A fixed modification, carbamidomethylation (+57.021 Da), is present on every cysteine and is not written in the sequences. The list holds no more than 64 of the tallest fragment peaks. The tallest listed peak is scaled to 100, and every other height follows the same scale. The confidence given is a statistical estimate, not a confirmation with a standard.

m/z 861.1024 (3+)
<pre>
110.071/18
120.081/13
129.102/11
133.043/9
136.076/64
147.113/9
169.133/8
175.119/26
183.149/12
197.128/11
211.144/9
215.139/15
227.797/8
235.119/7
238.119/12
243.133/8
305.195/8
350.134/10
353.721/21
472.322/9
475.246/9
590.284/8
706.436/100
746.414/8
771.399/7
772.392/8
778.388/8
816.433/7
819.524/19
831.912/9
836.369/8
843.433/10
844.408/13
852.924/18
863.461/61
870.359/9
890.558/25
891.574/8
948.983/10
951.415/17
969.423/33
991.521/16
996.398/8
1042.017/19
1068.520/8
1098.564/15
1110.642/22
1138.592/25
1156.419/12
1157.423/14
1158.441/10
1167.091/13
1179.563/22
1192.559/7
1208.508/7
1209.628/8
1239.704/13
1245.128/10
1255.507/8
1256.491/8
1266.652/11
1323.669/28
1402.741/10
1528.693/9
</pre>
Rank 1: DSGDGVTHTVPIYEGYALPHAILR
Reliability: 0.99
PTMs: none; Elemental formula: C116H177N31O36; Calculated mass: 2580.2973 Da; Explained intensity: 48%; Cleavages seen: 11 of 23; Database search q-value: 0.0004; Neutral mass: 2580.285 Da; Termini: one end was not made by the enzyme; Order taken from the database: D1-T9, P11-I12, Y13-E14, A21-L23
Explained peaks:
- imm H, 110.07
- imm Y, 136.08
- VP-CO internal, 169.13
- y1, 175.12
- PI-CO internal, 183.15
- VP internal, 197.13
- PI internal, 211.14
- PH internal, 235.12
- y5 2+, 305.20
- YEG internal, 350.13
- y6 2+, 353.72
- y4, 472.32
- b12 2+, 590.28
- y6, 706.44
- y7, 819.52
- b9, 870.36
- y8, 890.56
- b10-H2O, 951.42
- b10, 969.42
- y10, 1110.64
- b12, 1179.56
- y12, 1402.74
- b15, 1528.69

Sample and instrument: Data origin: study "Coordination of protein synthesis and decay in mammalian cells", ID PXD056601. Sample source (organism): Mus musculus. enzyme=trypsin. The instrument in this experiment was Orbitrap Exploris 480; ions were fragmented by HCD.